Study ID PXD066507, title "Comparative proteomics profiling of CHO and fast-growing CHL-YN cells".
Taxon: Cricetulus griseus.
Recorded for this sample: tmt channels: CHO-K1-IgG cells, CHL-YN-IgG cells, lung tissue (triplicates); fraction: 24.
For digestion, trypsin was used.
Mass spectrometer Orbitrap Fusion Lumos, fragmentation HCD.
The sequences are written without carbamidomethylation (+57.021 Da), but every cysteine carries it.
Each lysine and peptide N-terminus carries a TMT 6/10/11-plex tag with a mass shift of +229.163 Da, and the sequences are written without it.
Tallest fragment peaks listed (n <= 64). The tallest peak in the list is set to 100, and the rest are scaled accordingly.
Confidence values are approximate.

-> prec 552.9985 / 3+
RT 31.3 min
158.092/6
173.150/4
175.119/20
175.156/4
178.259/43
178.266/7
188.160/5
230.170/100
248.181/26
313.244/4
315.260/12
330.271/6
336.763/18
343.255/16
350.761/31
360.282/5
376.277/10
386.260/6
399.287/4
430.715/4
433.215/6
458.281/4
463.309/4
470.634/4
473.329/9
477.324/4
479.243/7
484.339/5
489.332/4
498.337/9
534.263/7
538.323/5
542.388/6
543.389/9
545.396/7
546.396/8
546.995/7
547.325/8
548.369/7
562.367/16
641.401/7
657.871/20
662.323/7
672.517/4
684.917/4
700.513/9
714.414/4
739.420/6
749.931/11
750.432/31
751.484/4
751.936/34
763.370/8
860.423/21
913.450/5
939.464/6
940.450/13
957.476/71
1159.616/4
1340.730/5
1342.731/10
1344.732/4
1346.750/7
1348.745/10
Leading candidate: LKPPTQTGSNR, near certain
Modifications: only the fixed ones; Share of listed intensity explained: 55%; Backbone bonds with an ion: 10 of 10; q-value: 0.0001; Source protein: Ashwin (CUNH2orf49, G3H5P0); Neutral mass: 1655.974 Da; Order not shown by the fragments: none
Labelled peaks: y1-NH3 at 158.092, y1 at 175.119, tag ion at 230.170, a1 at 315.260, b1 at 343.255, b2^2+ at 350.761, b3^2+ at 399.287, y8^2+ at 430.715, y4 at 433.215, y9^2+ at 479.243, b5-H2O^2+ at 489.332, b5^2+ at 498.337, y5 at 534.263, precursor-H2O^3+ at 546.995, precursor-NH3^3+ at 547.325, b6^2+ at 562.367, b8^2+ at 641.401, y10^2+ at 657.871, y6 at 662.323, a2 at 672.517, b9^2+ at 684.917, b2 at 700.513, y7 at 763.370, y8 at 860.423, y9-H2O at 939.464, y9-NH3 at 940.450, y9 at 957.476